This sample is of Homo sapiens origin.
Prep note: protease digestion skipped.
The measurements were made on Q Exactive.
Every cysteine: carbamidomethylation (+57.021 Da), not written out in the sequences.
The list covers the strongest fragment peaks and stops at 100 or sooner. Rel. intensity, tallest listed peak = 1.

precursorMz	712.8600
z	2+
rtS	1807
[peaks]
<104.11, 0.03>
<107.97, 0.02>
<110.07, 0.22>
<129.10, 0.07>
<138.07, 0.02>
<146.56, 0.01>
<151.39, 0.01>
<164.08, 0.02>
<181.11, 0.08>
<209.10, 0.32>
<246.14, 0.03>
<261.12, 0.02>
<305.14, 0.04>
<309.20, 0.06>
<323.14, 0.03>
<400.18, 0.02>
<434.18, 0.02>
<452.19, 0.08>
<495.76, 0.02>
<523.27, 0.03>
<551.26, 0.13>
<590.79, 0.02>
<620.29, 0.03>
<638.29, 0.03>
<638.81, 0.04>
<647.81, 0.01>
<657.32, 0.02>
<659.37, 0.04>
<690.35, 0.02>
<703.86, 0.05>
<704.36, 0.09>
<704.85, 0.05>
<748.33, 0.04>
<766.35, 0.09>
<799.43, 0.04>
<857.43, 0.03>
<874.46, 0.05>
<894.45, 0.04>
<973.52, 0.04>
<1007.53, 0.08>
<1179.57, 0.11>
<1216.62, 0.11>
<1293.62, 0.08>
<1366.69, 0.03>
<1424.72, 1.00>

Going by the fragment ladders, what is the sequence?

The precursor at m/z 712.8600, charge 2+, has a neutral mass of 1423.705 Da.

y ladder as read from the C-terminus, with water plus a proton (19.018) as the base:
y2 246.14: +227.12 = a gap that could be A + R, or L/I + N, or Q + V
y? 659.37: +413.23 = an unassigned stretch
y? 874.46: +215.09 = a gap that could be N + T, or Q + S
y? 973.52: +99.06 = V
y? 1216.62: +243.10 = a gap that could be D + Q, or E + N, or G + W
MH+ minus the last y ion: 208.09 = a gap that could be A + H

The b series goes from the N-terminus, and its starting value is a proton (1.007):
b2 209.10: +208.09 = a gap that could be A + H
b3 323.14: +114.04 = N
b4 452.19: +129.05 = E
b5 551.26: +99.07 = V
b6 638.29: +87.03 = S
b7 766.35: +128.06 = Q
b8 894.45: +128.10 = K
b9 1007.53: +113.08 = L/I
b11 1179.57: +172.04 = a gap that could be D + G
b12 1293.62: +114.05 = N
Last b ion to whole peptide (MH+, less water): 113.08 = L/I

Combined: <208.09>NEVSQKL<172.04>NL. These steps give only the mass of each gap. L is written for L/I.

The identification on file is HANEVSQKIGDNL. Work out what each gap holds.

HA accounts for the 208.09 gap (calc. 208.096).
GD accounts for the 172.04 gap (calc. 172.048).
Calculated mass 1423.706 Da; observed 1423.705 Da.

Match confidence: almost certain, 99%
Ions assigned:
246.14 → y2
659.37 → y6
874.46 → y8
973.52 → y9
1216.62 → y11
209.10 → b2
323.14 → b3
452.19 → b4
551.26 → b5
638.29 → b6
766.35 → b7
894.45 → b8
1007.53 → b9
1179.57 → b11
1293.62 → b12
400.18 → y4-H2O
857.43 → y8-NH3
305.14 → b3-H2O
434.18 → b4-H2O
620.29 → b6-H2O
748.33 → b7-H2O
495.76 → b9-NH3++
638.81 → b12-NH3++
181.11 → a2
523.27 → a5
703.86 → precursor-H2O++
704.36 → precursor-NH3++
1424.72 → precursor
110.07 → imm H